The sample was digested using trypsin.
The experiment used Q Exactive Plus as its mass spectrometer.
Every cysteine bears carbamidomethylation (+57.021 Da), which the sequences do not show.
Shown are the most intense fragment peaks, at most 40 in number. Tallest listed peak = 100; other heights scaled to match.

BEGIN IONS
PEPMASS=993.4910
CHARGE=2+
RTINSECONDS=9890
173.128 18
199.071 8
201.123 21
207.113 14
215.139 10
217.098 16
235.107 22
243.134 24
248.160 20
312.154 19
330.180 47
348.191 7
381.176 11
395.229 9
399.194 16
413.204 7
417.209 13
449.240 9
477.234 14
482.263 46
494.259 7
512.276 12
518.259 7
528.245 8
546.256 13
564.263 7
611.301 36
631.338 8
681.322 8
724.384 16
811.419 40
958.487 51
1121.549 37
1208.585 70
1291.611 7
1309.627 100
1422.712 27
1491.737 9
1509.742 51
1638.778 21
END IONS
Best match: FSLESLTSYFSIESFTK (high)
Modifications: none; Measured neutral mass: 1984.967 Da
Labelled peaks:
- internal SL-CO, 173.128
- internal SL, 201.123
- a2, 207.113
- internal LT, 215.139
- b2-H2O, 217.098
- b2, 235.107
- internal LE, 243.134
- y2, 248.160
- b3-H2O, 330.180
- b3, 348.191
- y3, 395.229
- a4, 449.240
- b4, 477.234
- y4, 482.263
- b5-H2O, 546.256
- b5, 564.263
- y5, 611.301
- y6, 724.384
- y7, 811.419
- y8, 958.487
- y9, 1121.549
- y10, 1208.585
- y11-H2O, 1291.611
- y11, 1309.627
- y12, 1422.712
- y13-H2O, 1491.737
- y13, 1509.742
- y14, 1638.778